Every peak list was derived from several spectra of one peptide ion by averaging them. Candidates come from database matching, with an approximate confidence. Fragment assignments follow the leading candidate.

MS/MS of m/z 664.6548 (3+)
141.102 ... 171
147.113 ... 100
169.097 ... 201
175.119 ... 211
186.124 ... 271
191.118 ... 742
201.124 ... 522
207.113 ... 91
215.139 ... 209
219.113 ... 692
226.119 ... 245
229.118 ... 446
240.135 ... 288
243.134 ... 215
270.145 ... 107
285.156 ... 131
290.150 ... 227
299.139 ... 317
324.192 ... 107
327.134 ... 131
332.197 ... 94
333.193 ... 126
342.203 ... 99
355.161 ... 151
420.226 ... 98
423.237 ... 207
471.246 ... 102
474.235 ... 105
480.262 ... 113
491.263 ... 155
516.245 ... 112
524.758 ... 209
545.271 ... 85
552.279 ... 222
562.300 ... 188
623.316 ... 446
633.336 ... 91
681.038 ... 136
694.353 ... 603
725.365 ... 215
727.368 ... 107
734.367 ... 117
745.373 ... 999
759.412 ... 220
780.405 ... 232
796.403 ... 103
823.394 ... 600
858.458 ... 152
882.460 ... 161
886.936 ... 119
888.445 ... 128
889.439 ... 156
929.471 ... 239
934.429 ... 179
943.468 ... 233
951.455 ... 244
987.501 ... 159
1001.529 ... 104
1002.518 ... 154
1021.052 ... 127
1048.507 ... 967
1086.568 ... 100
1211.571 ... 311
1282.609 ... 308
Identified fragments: 175.119 = y1+, 423.237 = y3+, 552.279 = y4+, 623.316 = y5+, 694.353 = y6+, 823.394 = y7+, 951.455 = y8+, 1048.507 = y9+, 524.758 = y9++, 1211.571 = y10+, 1282.609 = y11+, 219.113 = b2+, 290.150 = b3+, 934.429 = y8-NH3+, 516.245 = y9-NH3++, 191.118 = a2+, 226.119 = int PQ, 355.161 = int PQE
Putative peptide: FAAYAK[Carboxymethyl]AYPQEAAEFTR (very high, 99%)
Monoisotopic mass: 1990.9425 Da; Bonds covered: 12 of 16; Organism: Escherichia coli; Order not shown by the fragments: F1-A2, Y4-K6, F15-T16

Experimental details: The sample analysed here came from Escherichia coli. Fragmented using HCD.